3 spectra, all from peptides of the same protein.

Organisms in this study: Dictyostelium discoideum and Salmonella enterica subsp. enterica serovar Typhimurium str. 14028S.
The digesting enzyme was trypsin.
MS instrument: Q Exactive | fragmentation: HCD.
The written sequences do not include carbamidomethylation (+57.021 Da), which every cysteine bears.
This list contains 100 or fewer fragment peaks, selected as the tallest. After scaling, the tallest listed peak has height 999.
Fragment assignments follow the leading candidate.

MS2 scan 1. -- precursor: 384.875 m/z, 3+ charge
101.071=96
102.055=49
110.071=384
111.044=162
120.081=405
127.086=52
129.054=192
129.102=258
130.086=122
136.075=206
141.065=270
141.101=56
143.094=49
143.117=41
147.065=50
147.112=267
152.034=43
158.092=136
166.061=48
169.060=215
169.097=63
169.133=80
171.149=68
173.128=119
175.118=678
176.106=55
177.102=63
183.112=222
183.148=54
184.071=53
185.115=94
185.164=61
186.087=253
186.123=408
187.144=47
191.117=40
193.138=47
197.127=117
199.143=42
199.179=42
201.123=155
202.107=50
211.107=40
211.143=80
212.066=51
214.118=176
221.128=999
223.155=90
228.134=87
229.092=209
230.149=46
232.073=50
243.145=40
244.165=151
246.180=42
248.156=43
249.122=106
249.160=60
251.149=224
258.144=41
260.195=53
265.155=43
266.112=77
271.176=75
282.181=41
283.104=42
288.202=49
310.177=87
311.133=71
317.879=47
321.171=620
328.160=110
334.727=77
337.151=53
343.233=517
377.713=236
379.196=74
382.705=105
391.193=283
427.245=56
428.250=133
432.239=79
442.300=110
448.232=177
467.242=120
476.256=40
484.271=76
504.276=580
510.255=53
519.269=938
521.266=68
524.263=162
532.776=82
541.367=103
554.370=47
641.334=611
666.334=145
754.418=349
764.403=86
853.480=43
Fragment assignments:
110.071: imm(H)
158.092: a2
169.060: b2-NH3
175.118: y1
186.087: b2
283.104: b3-NH3
321.171: y5 2+
328.160: int(NNV)
377.713: y6 2+
379.196: parent-NH3 3+
391.193: y3
427.245: y7 2+
432.239: b8 2+
484.271: y8 2+
504.276: y4
532.776: y9-NH3 2+
641.334: y5
754.418: y6
853.480: y7
Best match: ANNVLHITDR
Est. probability: 99%

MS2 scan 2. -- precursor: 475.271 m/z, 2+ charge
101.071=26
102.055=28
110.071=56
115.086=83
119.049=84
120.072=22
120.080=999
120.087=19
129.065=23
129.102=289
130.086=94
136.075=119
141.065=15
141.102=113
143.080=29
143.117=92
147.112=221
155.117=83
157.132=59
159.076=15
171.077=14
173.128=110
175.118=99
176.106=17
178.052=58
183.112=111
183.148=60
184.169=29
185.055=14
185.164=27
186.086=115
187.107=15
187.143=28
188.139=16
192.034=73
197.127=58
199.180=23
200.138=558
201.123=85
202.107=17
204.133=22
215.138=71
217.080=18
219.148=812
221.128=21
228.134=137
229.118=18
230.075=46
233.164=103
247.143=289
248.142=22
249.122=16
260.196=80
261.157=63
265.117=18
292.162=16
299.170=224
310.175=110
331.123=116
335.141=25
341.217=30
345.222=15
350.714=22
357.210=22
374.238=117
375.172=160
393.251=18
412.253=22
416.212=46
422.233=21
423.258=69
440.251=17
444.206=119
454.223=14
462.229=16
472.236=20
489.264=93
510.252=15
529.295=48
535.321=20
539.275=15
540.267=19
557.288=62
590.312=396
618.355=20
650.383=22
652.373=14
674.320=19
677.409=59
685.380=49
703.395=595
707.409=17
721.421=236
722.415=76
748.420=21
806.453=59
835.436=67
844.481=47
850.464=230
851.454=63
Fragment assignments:
120.080: imm(F)
129.102: y1-H2O
130.086: y1-NH3
147.112: y1
187.143: int(IT-CO)
197.127: int(IT-H2O)
200.138: int(NL-CO)
215.138: int(IT)
217.080: int(TD)
219.148: a2
228.134: int(NL)
230.075: int(DN)
233.164: int(FI-CO)
247.143: b2
260.196: y2
261.157: int(FI)
331.123: int(TDN)
357.210: y3-NH3
374.238: y3
444.206: int(ITDN)
472.236: y4-NH3
489.264: y4
590.312: y5
685.380: y6-H2O
703.395: y6
850.464: y7
Best match: VFITDNLK
Est. probability: 99%

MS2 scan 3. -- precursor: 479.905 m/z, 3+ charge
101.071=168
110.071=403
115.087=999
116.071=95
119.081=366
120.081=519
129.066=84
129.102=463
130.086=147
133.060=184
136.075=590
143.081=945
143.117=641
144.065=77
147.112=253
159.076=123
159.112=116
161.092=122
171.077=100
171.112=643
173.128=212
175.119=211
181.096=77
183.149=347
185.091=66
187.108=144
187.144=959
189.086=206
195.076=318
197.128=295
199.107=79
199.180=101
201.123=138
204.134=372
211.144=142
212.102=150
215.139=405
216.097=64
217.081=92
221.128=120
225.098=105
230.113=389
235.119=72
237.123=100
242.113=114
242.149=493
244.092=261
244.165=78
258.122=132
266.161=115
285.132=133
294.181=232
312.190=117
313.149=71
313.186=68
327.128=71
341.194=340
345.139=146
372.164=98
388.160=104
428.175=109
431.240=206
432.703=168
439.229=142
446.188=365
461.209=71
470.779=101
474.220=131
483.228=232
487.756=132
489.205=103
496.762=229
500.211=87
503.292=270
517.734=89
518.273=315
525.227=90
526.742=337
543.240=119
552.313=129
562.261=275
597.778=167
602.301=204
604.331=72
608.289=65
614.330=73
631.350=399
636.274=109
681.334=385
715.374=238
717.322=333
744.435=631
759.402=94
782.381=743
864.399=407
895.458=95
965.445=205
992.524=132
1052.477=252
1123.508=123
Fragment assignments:
101.071: imm(Q)
110.071: imm(H)
120.081: imm(F)
129.102: y1-H2O
130.086: y1-NH3
136.075: imm(Y)
147.112: y1
212.102: b2-H2O
230.113: b2
294.181: y2
312.190: int(TPI)
327.128: b3-H2O
345.139: b3
372.164: int(SHF)
388.160: int(YSH)
428.175: b4-H2O
431.240: y3
439.229: y7-H2O 2+
446.188: b4
487.756: y8-H2O 2+
489.205: int(TYSH)
496.762: y8 2+
518.273: y4
525.227: b5-H2O
543.240: b5
681.334: y5
782.381: y6
895.458: y7
992.524: y8
Best match: TQDTPITYSHFK
Est. probability: 99%

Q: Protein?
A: Endoplasmin homolog (grp94, Q9NKX1, Dictyostelium discoideum).

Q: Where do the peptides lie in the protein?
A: ANNVLHITDR (119-128), TQDTPITYSHFK (345-356), VFITDNLK (394-401).

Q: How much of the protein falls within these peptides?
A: Of the 768 residues in the protein, the peptides cover 30, or 4%.